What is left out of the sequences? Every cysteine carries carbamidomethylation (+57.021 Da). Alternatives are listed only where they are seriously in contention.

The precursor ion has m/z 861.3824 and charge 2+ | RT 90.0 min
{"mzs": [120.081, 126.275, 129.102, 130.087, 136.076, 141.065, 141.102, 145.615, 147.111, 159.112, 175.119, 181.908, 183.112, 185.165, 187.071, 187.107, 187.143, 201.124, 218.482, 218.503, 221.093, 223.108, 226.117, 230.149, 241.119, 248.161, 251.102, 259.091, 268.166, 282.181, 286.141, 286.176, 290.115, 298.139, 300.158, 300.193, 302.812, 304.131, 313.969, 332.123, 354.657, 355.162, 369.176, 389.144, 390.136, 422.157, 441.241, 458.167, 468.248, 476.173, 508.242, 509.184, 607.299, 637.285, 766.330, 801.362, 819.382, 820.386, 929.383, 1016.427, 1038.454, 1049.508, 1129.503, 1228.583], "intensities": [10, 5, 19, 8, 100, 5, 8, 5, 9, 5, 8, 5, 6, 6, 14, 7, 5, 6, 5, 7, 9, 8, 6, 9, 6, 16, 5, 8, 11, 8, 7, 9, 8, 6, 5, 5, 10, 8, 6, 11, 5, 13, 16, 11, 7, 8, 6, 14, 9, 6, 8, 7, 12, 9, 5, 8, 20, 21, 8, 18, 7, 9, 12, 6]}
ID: EGYGSVLSYEEMETK
Confidence: 99%
Chemical formula: C74H112N16O29S | Theoretical neutral mass: 1720.7502 Da | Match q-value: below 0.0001 | Protein: DNA topoisomerase 4 subunit A (parC, B4F2J2) | Observed mass: 1720.750 Da | Order not shown by the fragments: E1-G2, Y3-S5, M12-E13
Labelled peaks: {"147.111": "y1", "248.161": "y2", "508.242": "y4", "637.285": "y5", "766.330": "y6", "929.383": "y7", "1016.427": "y8", "1129.503": "y9", "1228.583": "y10", "187.071": "b2", "129.102": "y1-H2O", "130.087": "y1-NH3", "230.149": "y2-H2O", "332.123": "b3-H2O", "389.144": "b4-H2O", "476.173": "b5-H2O", "282.181": "internal SVL-H2O", "300.193": "internal SVL", "390.136": "internal EEM", "422.157": "internal YEE", "509.184": "internal SYEE", "136.076": "immonium Y"}

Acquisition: The study covers Candida albicans and Proteus mirabilis HI4320. Experimental condition: strain: HI4320; medium: KBM cell culture medium; treatment: none (unconditioned medium); time: 5 h. Digestion protease: trypsin. MS/MS acquired on Q Exactive HF.